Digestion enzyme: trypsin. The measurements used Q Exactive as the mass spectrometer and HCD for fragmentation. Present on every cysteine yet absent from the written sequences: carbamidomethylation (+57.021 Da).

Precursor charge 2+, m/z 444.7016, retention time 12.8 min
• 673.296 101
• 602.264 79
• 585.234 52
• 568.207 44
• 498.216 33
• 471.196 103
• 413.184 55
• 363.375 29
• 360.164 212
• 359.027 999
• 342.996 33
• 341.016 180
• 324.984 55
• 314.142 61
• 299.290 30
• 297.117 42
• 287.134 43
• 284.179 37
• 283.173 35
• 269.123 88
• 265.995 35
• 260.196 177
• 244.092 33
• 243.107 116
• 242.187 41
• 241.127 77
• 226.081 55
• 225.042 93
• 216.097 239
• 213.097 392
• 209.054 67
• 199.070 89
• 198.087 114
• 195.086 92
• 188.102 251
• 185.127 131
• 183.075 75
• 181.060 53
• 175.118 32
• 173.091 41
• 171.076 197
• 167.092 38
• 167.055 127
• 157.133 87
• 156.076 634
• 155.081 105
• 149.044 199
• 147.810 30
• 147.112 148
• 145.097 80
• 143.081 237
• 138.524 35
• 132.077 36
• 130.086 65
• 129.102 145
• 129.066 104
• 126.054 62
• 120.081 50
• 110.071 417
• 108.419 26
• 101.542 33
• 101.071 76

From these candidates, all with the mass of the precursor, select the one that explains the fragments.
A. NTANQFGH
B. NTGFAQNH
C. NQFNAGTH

(A)

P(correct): 0.98
Identified fragments: 101.071 is immonium Q, 110.071 is immonium H, 120.081 is immonium F, 156.076 is y1, 188.102 is a2, 195.086 is y2-H2O, 198.087 is b2-H2O, 199.070 is b2-NH3, 213.097 is y2, 216.097 is b2, 269.123 is b3-H2O, 287.134 is b3, 314.142 is int. ANQ, 360.164 is y3, 471.196 is y4-NH3, 585.234 is y5-NH3, 602.264 is y5, 673.296 is y6